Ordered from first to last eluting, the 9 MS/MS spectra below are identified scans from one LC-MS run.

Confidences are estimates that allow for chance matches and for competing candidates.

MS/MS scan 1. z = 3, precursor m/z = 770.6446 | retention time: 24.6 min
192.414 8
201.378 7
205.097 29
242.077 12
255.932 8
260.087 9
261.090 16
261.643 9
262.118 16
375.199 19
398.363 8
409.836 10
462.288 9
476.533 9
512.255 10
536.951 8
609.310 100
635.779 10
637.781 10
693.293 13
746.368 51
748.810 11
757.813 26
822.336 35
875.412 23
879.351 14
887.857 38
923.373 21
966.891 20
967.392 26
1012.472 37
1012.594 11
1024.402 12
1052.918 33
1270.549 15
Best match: GFGDSAMEEDEEHEHPHAER via the M+1 peak (very high, 99%)
Ions assigned:
b2+	205.097
internal GDS-H2O	242.077
internal GDS	260.087
internal ME	261.090
b3+	262.118
y3+	375.199
y4+	512.255
y5+	609.310
y10++	635.779
y11++	693.293
y6+	746.368
y12-H2O++	748.810
y12++	757.813
y13++	822.336
y7+	875.412
y14-NH3++	879.351
y14++	887.857
y15++	923.373
y16++	966.891
y16++ isotope	967.392
y8+	1012.472
y17++	1024.402
y18++	1052.918
y10+	1270.549

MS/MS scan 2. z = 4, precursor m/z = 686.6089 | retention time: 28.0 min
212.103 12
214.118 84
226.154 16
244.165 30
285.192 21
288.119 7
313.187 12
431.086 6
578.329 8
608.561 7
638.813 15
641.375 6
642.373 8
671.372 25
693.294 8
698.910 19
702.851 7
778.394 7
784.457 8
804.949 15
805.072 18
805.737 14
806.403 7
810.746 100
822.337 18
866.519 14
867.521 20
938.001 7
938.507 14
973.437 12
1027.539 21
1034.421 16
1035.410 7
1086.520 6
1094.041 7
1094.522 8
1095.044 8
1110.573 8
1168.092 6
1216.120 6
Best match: AAAVPNTNEHEPDLKKNELPTTGAPK via the M+1 peak (high, 90%)
Ions assigned:
internal PN	212.103
b3+	214.118
y2-H2O+	226.154
y2+	244.165
a4+	285.192
b4+	313.187
y12++	642.373
y7+	671.372
internal PNTNEH	693.294
y13++	698.910
y21+++	778.394
y8+	784.457
y15++	804.949
y22+++	810.746
y17++	938.001
y17++ isotope	938.507
y10+	1027.539

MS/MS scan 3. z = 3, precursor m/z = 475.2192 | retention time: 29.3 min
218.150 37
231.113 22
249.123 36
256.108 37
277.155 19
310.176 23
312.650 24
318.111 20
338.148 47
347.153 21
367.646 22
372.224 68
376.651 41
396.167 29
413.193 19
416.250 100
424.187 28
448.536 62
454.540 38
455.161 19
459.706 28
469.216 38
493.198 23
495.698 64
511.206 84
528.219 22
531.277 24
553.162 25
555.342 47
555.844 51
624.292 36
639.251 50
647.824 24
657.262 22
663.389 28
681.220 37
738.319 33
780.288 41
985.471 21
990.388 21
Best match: EFHDQVIDPTAK, carrying an aluminium ion in place of three protons (+23.958 Da) at an undetermined site (high, 90%)
Ions assigned:
y2+	218.150
a2+	249.123
b3-H2O+	396.167
y4+	416.250
prec-H2O+++	469.216
b8-H2O++	495.698
y5+	531.277
b4+	553.162
b5+	681.220
b6+	780.288
b8-H2O+	990.388

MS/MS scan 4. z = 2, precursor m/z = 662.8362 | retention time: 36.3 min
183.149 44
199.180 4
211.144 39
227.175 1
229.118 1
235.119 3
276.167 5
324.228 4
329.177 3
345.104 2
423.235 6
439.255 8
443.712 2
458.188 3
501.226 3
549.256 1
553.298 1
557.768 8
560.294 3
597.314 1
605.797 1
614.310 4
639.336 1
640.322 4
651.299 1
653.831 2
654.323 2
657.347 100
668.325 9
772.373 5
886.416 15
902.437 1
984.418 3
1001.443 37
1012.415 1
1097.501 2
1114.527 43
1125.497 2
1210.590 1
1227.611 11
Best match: PLIDNDPHFTR (very high, 99%)
Ions assigned:
a2+	183.149
internal LI-CO	199.180
b2+	211.144
internal LI	227.175
internal ID	229.118
internal PH	235.119
y2+	276.167
b3+	324.228
y5++	329.177
internal DND	345.104
y3+	423.235
b4+	439.255
y7++	443.712
internal IDND	458.188
y8++	501.226
y9-NH3++	549.256
b5+	553.298
y9++	557.768
y4+	560.294
y10-NH3++	605.797
y10++	614.310
y5-H2O+	639.336
y5-NH3+	640.322
b6-NH3+	651.299
prec-H2O++	653.831
prec-NH3++	654.323
y5+	657.347
b6+	668.325
y6+	772.373
y7+	886.416
b8+	902.437
y8-NH3+	984.418
y8+	1001.443
y9-NH3+	1097.501
y9+	1114.527
y10-NH3+	1210.590
y10+	1227.611

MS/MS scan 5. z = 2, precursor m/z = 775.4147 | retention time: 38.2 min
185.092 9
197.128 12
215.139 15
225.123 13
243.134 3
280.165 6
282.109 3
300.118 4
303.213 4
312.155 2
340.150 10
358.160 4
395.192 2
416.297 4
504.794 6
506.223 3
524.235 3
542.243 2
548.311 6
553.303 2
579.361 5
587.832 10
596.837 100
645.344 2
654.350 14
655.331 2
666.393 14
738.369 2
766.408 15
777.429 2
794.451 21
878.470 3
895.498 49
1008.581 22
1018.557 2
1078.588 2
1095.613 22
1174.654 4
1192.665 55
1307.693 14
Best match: ELDPSLTQSYIKR (very high, 99%)
Ions assigned:
internal PS	185.092
a2+	215.139
b2-H2O+	225.123
b2+	243.134
internal DPS-H2O	282.109
internal DPS	300.118
y2+	303.213
b3-H2O+	340.150
b3+	358.160
y3+	416.297
y8++	504.794
b5-H2O+	524.235
b5+	542.243
y9++	548.311
y4+	579.361
y10-H2O++	587.832
y10++	596.837
y11-H2O++	645.344
y11++	654.350
b6+	655.331
y5+	666.393
b7-H2O+	738.369
prec-H2O++	766.408
y6-NH3+	777.429
y6+	794.451
y7-NH3+	878.470
y7+	895.498
y8+	1008.581
y9-NH3+	1078.588
y9+	1095.613
y10-H2O+	1174.654
y10+	1192.665
y11+	1307.693

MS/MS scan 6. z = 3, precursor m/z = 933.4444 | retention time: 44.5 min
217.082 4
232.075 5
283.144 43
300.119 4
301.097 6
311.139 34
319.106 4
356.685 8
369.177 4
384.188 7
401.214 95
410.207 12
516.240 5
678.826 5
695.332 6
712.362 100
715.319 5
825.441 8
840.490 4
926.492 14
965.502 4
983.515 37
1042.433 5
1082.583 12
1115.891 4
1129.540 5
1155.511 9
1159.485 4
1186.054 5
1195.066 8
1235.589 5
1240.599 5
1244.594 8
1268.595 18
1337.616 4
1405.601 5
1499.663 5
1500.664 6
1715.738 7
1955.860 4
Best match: FYVMDDDRIIC[+57.0215]ASEVGTIPVDPER via the M+1 peak (very high, 99%)
Ions assigned:
internal SE	217.082
internal C[+57.0215]A	232.075
a2+	283.144
internal C[+57.0215]AS-H2O	301.097
b2+	311.139
internal C[+57.0215]AS	319.106
y6++	356.685
y3-NH3+	384.188
y3+	401.214
b3+	410.207
y4+	516.240
y6-NH3+	695.332
y6+	712.362
y7+	825.441
y8+	926.492
y9-H2O+	965.502
y9+	983.515
b8+	1042.433
y10+	1082.583
b9+	1155.511
y21-NH3++	1186.054
y22-NH3++	1235.589
a10+	1240.599
b10+	1268.595
b12+	1499.663
b12+ isotope	1500.664
b14+	1715.738
b17-NH3+	1955.860

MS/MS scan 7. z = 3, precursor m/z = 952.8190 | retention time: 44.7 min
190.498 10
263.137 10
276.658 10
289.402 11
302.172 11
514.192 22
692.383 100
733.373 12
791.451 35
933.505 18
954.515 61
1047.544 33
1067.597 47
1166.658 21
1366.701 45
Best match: TVTFKNELNPDWDEVLYVPVHSPR via the M+1 peak (high, 90%)
Ions assigned:
internal YV	263.137
b3+	302.172
internal PDWD	514.192
y6+	692.383
y7+	791.451
b8+	933.505
y8+	954.515
b9+	1047.544
y9+	1067.597
y10+	1166.658

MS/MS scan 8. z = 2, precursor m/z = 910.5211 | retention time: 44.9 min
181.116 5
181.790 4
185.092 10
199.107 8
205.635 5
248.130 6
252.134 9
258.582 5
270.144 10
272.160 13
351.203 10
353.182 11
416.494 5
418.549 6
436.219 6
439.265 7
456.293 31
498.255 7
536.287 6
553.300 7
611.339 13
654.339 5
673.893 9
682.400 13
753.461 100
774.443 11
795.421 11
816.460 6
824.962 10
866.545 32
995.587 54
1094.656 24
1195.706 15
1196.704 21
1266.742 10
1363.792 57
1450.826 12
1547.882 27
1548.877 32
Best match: AVTPSPATVELPTVPLAR via the M+1 peak (very high, 99%)
Ions assigned:
internal PS	185.092
internal TP	199.107
internal PAT-H2O	252.134
internal PAT	270.144
b3+	272.160
b4-H2O+	351.203
internal PSPA	353.182
y4-NH3+	439.265
y4+	456.293
internal PATVE	498.255
b6+	553.300
internal PATVEL	611.339
y13-NH3++	673.893
y13++	682.400
y7+	753.461
y15++	774.443
y16-NH3++	816.460
y16++	824.962
y8+	866.545
y9+	995.587
y10+	1094.656
y11+	1195.706
y11+ isotope	1196.704
y12+	1266.742
y13+	1363.792
y14+	1450.826
y15+	1547.882
y15+ isotope	1548.877

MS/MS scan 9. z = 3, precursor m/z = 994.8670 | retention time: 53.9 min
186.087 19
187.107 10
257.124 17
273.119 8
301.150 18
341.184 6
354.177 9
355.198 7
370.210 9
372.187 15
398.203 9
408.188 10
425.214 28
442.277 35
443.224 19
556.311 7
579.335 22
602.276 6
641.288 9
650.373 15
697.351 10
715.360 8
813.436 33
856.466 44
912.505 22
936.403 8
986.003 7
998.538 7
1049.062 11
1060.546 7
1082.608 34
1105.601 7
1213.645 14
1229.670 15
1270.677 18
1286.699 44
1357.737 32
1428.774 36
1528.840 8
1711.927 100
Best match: SVNAALSELTNGLPSVAAGFGLVYAHPVAR via the M+1 peak (very high, 99%)
Ions assigned:
internal NA	186.087
b2+	187.107
internal NAA	257.124
internal TNG	273.119
b3+	301.150
b4-H2O+	354.177
internal GLPS	355.198
internal NAAL	370.210
b4+	372.187
b5-H2O+	425.214
y4+	442.277
b5+	443.224
b6+	556.311
y5+	579.335
y6+	650.373
y7+	813.436
y17++	856.466
y8+	912.505
y20++	998.538
y21++	1049.062
y10+	1082.608
y22++	1105.601
y24++	1213.645
y11+	1229.670
y12+	1286.699
y13+	1357.737
y14+	1428.774
y17+	1711.927

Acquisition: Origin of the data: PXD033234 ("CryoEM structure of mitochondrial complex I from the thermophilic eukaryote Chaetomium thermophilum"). Organism(s): Thermochaetoides thermophila. Sample conditions: material: purified mitochondrial complex I. Protease: trypsin. Spectra from Orbitrap Fusion Lumos, fragmentation method HCD.